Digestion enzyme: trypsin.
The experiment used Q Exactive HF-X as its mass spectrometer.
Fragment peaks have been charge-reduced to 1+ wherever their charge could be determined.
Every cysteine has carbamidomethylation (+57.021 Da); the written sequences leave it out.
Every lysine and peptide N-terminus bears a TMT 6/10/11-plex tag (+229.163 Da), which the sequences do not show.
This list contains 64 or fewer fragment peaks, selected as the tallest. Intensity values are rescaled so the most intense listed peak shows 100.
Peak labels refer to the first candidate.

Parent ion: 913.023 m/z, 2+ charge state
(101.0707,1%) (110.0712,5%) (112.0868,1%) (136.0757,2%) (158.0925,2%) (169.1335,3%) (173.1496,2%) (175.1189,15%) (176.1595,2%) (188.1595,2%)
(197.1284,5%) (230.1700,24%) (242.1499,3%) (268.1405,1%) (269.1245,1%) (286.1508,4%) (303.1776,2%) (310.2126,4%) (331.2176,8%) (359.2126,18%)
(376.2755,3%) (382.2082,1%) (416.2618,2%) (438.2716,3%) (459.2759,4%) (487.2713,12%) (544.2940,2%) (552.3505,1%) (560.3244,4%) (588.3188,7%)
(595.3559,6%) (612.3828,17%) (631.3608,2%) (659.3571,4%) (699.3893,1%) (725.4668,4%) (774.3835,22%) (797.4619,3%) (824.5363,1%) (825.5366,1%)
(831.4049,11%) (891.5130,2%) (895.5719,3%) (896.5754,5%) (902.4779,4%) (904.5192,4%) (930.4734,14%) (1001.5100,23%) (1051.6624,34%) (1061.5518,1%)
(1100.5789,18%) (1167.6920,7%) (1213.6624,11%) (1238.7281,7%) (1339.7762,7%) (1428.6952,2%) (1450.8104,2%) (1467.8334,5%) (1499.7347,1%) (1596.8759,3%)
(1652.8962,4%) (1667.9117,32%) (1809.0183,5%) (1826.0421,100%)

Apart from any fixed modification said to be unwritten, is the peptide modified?
No.

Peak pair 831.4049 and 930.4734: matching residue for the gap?
The separation is 99.0685, consistent with valine (V) at residue mass 99.0684.

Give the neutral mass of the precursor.
By the relation M = (m/z − 1.00728) × 2, M is 1824.031 Da.

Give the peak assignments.
  175.1189 y1 +R
  303.1776 y2 +Q
  416.2618 y3 +L
  612.3828 y5 +PV
  725.4668 y6 +I
  824.5363 y7 +V
  895.5719 y8 +A
  1051.6624 y10 +GV
  359.2126 b1 +E
  487.2713 b2 +Q
  588.3188 b3 +T
  659.3571 b4 +A
  774.3835 b5 +D
  831.4049 b6 +G
  930.4734 b7 +V
  1001.5100 b8 +A
  1100.5789 b9 +V
  1213.6624 b10 +I
  158.0925 y1-NH3
  286.1508 y2-NH3
  595.3559 y5-NH3
  331.2176 a1
  459.2759 a2
  560.3244 a3
  631.3608 a4
  902.4779 a7
  169.1335 int(PV-CO)
  197.1284 int(PV)
  242.1499 int(LQ)
  310.2126 int(VIP)
  438.2716 int(PVLQ)
  101.0707 immonium Q
  112.0868 immonium R-NH3
  230.1700 cleaved tag
  825.5366 y7 iso1

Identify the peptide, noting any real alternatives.
#1 EQTADGVAVIPVLQR (confident, 99%)

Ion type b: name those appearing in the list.
b1, b2, b3, b4, b5, b6, b7, b8, b9 and b10.

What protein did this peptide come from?
ADP-sugar pyrophosphatase (NUDT5, Q9UKK9), residues 56 to 70.